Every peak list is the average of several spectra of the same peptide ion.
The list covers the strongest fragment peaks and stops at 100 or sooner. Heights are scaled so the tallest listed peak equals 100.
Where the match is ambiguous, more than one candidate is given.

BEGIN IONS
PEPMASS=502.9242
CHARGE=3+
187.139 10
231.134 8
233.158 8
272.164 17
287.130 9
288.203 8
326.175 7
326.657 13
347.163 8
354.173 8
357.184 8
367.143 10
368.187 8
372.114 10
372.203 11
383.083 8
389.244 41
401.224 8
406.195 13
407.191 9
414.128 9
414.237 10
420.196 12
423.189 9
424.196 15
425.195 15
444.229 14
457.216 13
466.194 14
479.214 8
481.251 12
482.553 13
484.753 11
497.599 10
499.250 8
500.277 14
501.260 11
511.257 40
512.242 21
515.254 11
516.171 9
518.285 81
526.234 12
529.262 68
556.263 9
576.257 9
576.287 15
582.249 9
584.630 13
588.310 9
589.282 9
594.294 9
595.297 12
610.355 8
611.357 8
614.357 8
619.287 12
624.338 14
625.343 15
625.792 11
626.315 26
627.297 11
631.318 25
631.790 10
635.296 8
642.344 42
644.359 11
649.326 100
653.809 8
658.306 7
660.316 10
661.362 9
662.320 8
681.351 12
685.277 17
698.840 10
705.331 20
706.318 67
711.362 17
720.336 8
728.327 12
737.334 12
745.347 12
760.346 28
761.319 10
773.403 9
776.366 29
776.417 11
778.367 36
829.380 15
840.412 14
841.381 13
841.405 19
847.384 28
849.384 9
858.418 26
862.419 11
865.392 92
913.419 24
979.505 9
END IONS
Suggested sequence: KQNASISEMETIR
Assignment confidence: 99%
Mods: none; Monoisotopic mass: 1505.7508 Da; Bonds covered: 8 of 12; Order taken from the database: K1-Q2, N3-S5, I12-R13
What each peak is: 288.203 (y2); 354.173 (b3-NH3); 389.244 (y3); 424.196 (y7-H2O^2); 425.195 (b4-NH3); 500.277 (y4-H2O); 501.260 (y4-NH3); 511.257 (b5-H2O); 512.242 (b5-NH3); 518.285 (y4); 529.262 (b5); 614.357 (a6); 624.338 (b6-H2O); 625.792 (y11^2); 631.318 (y5-H2O); 642.344 (b6); 649.326 (y5); 658.306 (b12-NH3^2); 711.362 (b7-H2O); 760.346 (y6-H2O); 761.319 (y6-NH3); 778.367 (y6); 840.412 (b8-H2O); 841.405 (b8-NH3); 847.384 (y7-H2O); 858.418 (b8); 865.392 (y7)

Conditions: Taxonomy: Zea mays. Dissociation method: CID.